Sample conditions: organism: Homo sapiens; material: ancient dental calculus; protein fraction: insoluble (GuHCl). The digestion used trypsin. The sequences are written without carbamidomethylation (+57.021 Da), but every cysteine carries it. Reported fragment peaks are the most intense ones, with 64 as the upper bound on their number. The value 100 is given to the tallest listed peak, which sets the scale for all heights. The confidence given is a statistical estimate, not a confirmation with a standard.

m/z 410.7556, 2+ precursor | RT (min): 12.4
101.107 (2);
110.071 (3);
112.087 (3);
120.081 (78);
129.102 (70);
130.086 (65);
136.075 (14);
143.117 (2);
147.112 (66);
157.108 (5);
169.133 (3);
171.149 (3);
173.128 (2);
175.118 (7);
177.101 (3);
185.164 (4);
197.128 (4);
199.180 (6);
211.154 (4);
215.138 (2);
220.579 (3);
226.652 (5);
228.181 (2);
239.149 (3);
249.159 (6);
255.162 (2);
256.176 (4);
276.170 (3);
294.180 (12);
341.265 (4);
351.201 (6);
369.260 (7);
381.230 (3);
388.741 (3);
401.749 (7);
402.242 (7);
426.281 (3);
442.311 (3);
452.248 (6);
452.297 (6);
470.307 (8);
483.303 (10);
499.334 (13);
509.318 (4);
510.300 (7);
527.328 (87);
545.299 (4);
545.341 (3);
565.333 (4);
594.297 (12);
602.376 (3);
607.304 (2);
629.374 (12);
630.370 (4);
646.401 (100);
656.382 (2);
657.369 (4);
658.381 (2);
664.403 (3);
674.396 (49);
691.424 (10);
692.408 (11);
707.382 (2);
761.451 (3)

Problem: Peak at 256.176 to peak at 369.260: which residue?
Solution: gap=113.084; residue=leucine or isoleucine (L/I); residue mass=113.084

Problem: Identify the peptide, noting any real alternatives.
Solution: RVLTGFK
Confidence: 99%

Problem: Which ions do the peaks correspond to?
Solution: 646.401: a6; 527.328: b5; 120.081: Imm-F; 129.102: y1-H2O; 147.112: y1; 130.086: y1-NH3; 674.396: b6; 499.334: a5; 294.180: y2; 470.307: b4; 402.242: parent-NH3++; 401.749: parent-H2O++; 369.260: b3; 510.300: b5-NH3; 351.201: y3; 452.248: y4; 452.297: b4-H2O; 226.652: b4-H2O++; 509.318: b5-H2O; 341.265: a3; 256.176: b2; 565.333: y5; 657.369: b6-NH3; 197.128: internal-LT-H2O; 276.170: y2-H2O; 112.087: Imm-R-NH3; 664.403: y6; 239.149: b2-NH3; 442.311: a4; 656.382: b6-H2O; 255.162: b5-H2O++; 228.181: a2; 215.138: internal-LT; 101.107: Imm-K

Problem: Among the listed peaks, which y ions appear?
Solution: y1, y2, y3, y4, y5 and y6.

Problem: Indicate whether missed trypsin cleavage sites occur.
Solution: 1 altogether: after R1.

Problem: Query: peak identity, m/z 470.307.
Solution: The ion b4 gives the peak at m/z 470.307; it corresponds to the first 4 residues (RVLT), charge 1+.

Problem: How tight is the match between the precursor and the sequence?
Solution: Computed m/z 410.7556, giving 0.0 ppm error.